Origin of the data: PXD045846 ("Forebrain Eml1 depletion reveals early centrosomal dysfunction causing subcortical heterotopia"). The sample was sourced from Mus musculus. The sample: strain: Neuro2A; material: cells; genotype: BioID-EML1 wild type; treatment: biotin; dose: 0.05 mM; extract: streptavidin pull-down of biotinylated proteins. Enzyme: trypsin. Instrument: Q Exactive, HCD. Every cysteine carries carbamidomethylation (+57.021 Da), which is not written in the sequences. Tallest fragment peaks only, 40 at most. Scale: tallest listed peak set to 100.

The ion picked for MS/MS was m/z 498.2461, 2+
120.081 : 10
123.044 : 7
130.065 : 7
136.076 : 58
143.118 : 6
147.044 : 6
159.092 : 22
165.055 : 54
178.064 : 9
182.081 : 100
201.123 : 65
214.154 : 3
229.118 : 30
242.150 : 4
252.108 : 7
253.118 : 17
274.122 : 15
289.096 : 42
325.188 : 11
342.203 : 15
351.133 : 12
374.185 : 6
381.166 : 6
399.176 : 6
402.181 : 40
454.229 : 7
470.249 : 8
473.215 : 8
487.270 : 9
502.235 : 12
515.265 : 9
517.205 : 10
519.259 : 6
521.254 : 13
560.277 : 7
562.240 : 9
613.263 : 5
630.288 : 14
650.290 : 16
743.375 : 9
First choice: DIICQIAY, almost certain, 99%
Monoisotopic mass: 994.4794 Da; Mass error: -1.7 ppm; Share of listed intensity explained: 64%; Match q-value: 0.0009; Source protein: Large ribosomal subunit protein uL18 (Rpl5, P47962); Protein positions: 59-66; Protein's organism: Mus musculus; Precursor neutral mass: 994.478 Da; Peptide ends: one end was not made by the enzyme
What each peak is: 182.081 [y1], 201.123 [a2], 136.076 [Imm-Y], 289.096 [internal CQ], 402.181 [internal ICQ], 229.118 [b2], 253.118 [y2], 342.203 [b3], 274.122 [internal IC], 630.288 [b5], 502.235 [b4], 743.375 [b6], 515.265 [internal IICQ], 473.215 [internal CQIA], 613.263 [b5-NH3], 242.150 [internal QI], 214.154 [internal QI-CO]